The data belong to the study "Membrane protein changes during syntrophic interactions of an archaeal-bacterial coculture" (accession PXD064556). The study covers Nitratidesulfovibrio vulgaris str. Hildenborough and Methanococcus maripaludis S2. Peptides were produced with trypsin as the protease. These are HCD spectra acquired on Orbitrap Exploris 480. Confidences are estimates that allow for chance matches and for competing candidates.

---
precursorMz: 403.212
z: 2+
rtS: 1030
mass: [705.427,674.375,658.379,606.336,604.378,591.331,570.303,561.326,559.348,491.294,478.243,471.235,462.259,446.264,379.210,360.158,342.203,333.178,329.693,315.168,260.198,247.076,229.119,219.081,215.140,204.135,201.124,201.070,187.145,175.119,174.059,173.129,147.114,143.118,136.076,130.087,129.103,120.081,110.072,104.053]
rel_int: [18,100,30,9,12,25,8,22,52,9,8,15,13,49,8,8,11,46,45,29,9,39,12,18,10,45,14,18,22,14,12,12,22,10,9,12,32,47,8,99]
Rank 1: MDIIEGK (prob. 0.99)
Modified residues: none; Formula: C34H60N8O12S; Theoretical neutral mass: 804.4051 Da; Explained intensity: 60%; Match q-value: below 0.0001; Source protein: Uncharacterized protein (MMP0991, Q6LYK0); Position in protein: 1-7; Observed mass: 804.409 Da; Residues whose order the peaks leave open: none
Ion assignments:
147.114  y1
204.135  y2
333.178  y3
446.264  y4
559.348  y5
674.375  y6
247.076  b2
360.158  b3
129.103  y1-H2O
130.087  y1-NH3
315.168  y3-H2O
219.081  a2
201.124  internal DI-CO
229.119  internal DI
342.203  internal DII
104.053  M immonium